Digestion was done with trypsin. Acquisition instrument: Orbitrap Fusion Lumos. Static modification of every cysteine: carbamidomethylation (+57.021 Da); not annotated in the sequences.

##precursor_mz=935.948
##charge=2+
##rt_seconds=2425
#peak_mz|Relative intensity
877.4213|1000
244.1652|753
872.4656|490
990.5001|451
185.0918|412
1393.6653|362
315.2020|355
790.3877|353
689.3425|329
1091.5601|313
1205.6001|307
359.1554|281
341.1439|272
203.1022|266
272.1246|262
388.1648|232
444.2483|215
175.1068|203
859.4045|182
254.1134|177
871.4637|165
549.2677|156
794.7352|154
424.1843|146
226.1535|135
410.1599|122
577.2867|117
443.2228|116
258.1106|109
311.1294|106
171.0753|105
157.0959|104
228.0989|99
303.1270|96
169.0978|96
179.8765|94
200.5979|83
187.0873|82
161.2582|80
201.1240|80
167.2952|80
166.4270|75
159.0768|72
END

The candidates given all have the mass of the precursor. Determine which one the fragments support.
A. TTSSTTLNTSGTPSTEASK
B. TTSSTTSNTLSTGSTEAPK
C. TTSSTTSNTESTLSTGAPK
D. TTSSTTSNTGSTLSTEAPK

Choose B, TTSSTTSNTLSTGSTEAPK.

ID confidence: 0.99
Labelled peaks:
877.4213  y9
244.1652  y2
990.5001  y10
185.0918  b2-H2O
1393.6653  y14
315.2020  y3
790.3877  y8
689.3425  y7
1091.5601  y11
1205.6001  y12
359.1554  b4-H2O
203.1022  b2
272.1246  b3-H2O
444.2483  y4
175.1068  a2
859.4045  y9-H2O
226.1535  y2-H2O
303.1270  internal TSN
169.0978  internal AP
201.1240  internal LS
159.0768  internal TG